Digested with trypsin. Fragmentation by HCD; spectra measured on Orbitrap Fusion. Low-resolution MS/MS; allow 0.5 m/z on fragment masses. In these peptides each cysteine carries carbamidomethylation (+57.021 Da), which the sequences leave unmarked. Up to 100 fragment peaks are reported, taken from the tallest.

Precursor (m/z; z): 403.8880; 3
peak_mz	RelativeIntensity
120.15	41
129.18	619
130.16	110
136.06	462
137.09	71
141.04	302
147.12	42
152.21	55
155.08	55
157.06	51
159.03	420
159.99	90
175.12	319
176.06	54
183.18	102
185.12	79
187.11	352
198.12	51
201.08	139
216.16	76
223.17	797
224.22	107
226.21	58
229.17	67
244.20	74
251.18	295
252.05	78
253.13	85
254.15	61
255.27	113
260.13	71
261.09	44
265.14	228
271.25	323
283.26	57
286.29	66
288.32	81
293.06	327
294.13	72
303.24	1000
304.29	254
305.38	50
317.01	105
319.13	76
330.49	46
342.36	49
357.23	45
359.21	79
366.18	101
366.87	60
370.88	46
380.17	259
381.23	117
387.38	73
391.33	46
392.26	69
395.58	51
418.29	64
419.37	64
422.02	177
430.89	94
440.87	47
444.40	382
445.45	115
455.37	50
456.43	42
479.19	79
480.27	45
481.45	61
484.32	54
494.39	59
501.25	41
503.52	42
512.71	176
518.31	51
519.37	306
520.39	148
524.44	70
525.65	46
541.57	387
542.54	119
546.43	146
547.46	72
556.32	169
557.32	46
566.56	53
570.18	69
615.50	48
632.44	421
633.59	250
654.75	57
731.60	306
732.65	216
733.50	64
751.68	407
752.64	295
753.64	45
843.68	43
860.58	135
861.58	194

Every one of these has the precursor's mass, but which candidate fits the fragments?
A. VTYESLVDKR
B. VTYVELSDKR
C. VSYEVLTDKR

Candidate C: VSYEVLTDKR. Number of matched b and y ions: 7 for A, 7 for B and 16 for C.

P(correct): 99%
Labelled peaks:
mz,ion
136.06,Imm-Y
159.03,a2
175.12,y1
187.11,b2
303.24,y2
317.01,y5++
366.18,y6++
418.29,y3
430.89,y7++
479.19,b4
512.71,y8++
518.31,b9++
519.37,y4
632.44,y5
731.60,y6
860.58,y7